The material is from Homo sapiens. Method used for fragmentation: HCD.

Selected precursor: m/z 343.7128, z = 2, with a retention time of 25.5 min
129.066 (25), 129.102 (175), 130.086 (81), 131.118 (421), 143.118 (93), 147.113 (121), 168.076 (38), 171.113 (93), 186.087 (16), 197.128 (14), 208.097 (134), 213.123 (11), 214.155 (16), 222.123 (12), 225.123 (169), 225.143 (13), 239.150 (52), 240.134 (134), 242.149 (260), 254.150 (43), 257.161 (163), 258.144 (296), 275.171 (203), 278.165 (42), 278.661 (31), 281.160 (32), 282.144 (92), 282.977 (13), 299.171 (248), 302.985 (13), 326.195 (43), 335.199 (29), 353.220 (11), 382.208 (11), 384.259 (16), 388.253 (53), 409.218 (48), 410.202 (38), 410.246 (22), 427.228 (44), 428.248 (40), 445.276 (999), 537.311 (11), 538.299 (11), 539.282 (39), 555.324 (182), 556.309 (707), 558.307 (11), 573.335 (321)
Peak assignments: y4 = 445.276; y5-NH3 = 556.309; y5 = 573.335; y2-NH3 = 258.144; b2 = 242.149; b3 = 299.171; y2 = 275.171; y1-H2O = 129.102; b2-NH3 = 225.123; y2-H2O = 257.161; y1 = 147.113; int. GL-CO = 143.118; int. GL = 171.113; b3-NH3 = 282.144; y1-NH3 = 130.086; y3 = 388.253; int. QGLQ = 427.228; y4-NH3 = 428.248; b3-H2O = 281.160; y5-NH3²⁺ = 278.661; prec-NH3²⁺ = 335.199; a2 = 214.155; int. QG = 186.087
Proposed peptide: LQGLQK, high; IQGLQK, very low
Formula: C30H55N9O9
Theoretical neutral mass: 685.4123 Da
Intensity explained: 75%
Bonds covered: 5 of 5
Precursor neutral mass: 685.411 Da